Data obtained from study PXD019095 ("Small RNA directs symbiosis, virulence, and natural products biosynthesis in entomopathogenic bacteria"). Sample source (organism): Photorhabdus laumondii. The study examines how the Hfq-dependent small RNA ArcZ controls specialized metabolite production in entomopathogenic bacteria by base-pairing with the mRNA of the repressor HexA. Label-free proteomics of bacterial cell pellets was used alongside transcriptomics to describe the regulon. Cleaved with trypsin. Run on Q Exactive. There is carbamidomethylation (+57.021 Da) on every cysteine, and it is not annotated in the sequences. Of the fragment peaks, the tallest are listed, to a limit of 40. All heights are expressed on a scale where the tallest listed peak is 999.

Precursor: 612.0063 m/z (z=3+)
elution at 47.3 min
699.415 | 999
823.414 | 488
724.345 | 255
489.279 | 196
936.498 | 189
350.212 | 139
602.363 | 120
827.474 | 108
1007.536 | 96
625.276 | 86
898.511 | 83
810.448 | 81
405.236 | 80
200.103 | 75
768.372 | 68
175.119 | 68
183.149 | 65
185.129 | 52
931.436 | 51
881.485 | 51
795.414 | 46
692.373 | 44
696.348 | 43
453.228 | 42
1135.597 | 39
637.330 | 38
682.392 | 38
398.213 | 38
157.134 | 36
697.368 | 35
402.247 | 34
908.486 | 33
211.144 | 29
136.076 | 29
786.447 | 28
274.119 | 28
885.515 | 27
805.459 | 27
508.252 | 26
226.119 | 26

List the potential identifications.
MAIHGDVVLAQPLSLNR, near certain, 99%

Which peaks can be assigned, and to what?
699.415 y6 | 823.414 b8 | 724.345 b7 | 489.279 y4 | 936.498 b9 | 350.212 y6++ | 602.363 y5 | 827.474 y7 | 1007.536 b10 | 625.276 b6 | 898.511 y8 | 810.448 y7-NH3 | 405.236 y7-H2O++ | 200.103 internal-AQ | 175.119 y1 | 183.149 internal-PL-CO | 185.129 internal-AI | 881.485 y8-NH3 | 795.414 a8 | 696.348 a7 | 453.228 b4 | 1135.597 b11 | 682.392 y6-NH3 | 157.134 internal-AI-CO | 402.247 y3 | 211.144 internal-PL | 226.119 internal-QP

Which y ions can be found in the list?
y1, y3, y4, y5, y6, y7 and y8.

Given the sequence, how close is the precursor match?
The computed m/z is 612.0050; the error is therefore +2.2 ppm.

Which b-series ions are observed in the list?
b4, b6, b7, b8, b9, b10 and b11.

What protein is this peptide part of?
Ribonuclease R (rnr, A0A6L9JSF0), residues 117 to 133.